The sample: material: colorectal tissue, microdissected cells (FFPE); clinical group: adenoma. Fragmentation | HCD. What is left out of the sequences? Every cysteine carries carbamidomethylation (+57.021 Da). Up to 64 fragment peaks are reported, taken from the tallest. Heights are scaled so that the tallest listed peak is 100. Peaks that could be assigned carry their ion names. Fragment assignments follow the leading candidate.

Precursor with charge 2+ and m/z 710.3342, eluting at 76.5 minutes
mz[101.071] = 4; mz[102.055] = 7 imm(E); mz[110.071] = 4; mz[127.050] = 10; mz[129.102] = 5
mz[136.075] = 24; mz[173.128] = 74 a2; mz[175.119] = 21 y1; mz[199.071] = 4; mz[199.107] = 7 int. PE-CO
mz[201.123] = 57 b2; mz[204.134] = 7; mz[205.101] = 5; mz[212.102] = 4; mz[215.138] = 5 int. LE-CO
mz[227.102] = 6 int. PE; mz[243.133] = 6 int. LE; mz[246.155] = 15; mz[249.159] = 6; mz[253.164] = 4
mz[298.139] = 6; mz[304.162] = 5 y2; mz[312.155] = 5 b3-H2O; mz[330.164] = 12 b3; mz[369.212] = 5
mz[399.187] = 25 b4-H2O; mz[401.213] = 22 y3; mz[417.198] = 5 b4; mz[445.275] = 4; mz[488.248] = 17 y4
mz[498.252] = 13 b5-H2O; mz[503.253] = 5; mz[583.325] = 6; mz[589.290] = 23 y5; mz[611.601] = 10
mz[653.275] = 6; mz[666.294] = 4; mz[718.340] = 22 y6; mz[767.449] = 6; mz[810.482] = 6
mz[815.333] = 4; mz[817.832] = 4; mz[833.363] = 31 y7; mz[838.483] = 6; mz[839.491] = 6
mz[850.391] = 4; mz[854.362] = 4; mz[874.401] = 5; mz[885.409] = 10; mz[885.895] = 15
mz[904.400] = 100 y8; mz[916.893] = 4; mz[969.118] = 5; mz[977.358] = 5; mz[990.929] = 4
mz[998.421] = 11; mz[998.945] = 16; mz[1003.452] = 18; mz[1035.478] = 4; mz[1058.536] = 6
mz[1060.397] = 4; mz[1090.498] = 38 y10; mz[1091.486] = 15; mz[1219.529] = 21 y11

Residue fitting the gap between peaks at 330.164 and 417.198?
Here the gap is 87.034, a match for serine (S) with its residue mass of 87.032.

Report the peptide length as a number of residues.
Peptide length = 13 residues.

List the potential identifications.
SLESVADETSPER
Probability correct: 99%